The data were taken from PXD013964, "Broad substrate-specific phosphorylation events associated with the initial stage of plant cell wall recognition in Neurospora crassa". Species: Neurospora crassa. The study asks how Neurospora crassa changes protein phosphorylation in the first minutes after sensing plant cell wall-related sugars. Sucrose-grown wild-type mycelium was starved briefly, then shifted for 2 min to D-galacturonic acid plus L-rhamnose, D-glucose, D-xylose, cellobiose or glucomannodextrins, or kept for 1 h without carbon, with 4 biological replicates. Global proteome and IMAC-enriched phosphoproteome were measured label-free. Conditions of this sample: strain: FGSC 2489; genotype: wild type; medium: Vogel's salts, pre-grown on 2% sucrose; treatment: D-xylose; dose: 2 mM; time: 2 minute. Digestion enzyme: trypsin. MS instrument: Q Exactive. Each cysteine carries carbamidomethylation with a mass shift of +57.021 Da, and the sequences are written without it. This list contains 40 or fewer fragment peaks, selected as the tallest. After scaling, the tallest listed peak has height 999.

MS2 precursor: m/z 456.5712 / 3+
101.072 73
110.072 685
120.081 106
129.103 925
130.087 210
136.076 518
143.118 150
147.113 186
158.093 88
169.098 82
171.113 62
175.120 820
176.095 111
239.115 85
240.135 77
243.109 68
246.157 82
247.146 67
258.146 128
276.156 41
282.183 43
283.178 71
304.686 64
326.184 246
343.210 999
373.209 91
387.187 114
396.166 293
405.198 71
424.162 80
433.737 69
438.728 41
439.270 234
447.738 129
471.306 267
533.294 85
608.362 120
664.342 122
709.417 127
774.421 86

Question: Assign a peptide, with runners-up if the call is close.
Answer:
* KYGLNQMKEEK	0.99

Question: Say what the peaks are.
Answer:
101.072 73 imm. Q
110.072 685 ?
120.081 106 ?
129.103 925 y1-H2O
130.087 210 y1-NH3
136.076 518 imm. Y
143.118 150 ?
147.113 186 y1
158.093 88 ?
169.098 82 ?
171.113 62 ?
175.120 820 ?
176.095 111 ?
239.115 85 ?
240.135 77 ?
243.109 68 ?
246.157 82 ?
247.146 67 ?
258.146 128 y2-H2O
276.156 41 y2
282.183 43 ?
283.178 71 ?
304.686 64 ?
326.184 246 ?
343.210 999 ?
373.209 91 ?
387.187 114 y3-H2O
396.166 293 ?
405.198 71 y3
424.162 80 ?
433.737 69 ?
438.728 41 ?
439.270 234 ?
447.738 129 ?
471.306 267 ?
533.294 85 y4
608.362 120 ?
664.342 122 ?
709.417 127 ?
774.421 86 ?

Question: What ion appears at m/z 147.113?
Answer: The peak at m/z 147.113 is assigned to y1, which represents the last residue (K), charge 1+.

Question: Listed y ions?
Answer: y1, y2, y3 and y4.